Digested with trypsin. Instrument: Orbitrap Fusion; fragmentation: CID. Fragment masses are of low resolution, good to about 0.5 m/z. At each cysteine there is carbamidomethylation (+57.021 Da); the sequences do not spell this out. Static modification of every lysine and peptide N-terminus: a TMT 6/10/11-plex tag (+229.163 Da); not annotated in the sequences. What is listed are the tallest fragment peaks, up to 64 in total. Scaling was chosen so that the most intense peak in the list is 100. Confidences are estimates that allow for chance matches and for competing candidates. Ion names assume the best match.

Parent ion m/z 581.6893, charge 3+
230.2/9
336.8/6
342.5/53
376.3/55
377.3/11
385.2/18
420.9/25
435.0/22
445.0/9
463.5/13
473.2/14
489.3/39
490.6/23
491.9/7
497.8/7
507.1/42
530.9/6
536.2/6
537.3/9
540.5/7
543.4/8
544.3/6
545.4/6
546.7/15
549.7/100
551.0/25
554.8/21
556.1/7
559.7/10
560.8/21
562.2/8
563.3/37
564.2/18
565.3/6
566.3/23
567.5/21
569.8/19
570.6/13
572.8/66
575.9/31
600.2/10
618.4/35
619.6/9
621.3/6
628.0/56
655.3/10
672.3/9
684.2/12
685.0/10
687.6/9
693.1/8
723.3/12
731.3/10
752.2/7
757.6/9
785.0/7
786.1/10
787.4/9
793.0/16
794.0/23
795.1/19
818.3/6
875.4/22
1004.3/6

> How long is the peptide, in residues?
It contains 12 residues.

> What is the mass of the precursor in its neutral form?
Using (m/z − 1.00728) × 3, the mass is 1742.046 Da.

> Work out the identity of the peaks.
376.3 is y1 +K; 489.3 is y2 +L; 618.4 is y3 +E; 875.4 is y6 +GSL; 536.2 is y8++ +PV; 672.3 is b4; 336.8 is b4++; 385.2 is b5++ +P; 435.0 is b6++ +V; 463.5 is b7++ +G; 507.1 is b8++ +S; 563.3 is b9++ +L; 628.0 is b10++ +E; 684.2 is b11++ +L; 655.3 is b4-NH3; 497.8 is b8-H2O++; 575.9 is prec-H2O+++; 377.3 is y1 isotope

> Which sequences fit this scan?
RGTQPVGSLELK [99%]

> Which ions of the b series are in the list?
b4, b5, b6, b7, b8, b9, b10 and b11.

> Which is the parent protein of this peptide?
Transcription termination factor 2 (TTF2, Q9UNY4), residues 498 to 509.

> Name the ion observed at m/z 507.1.
m/z 507.1 represents b8++, namely the first 8 residues (RGTQPVGS), charge 2+.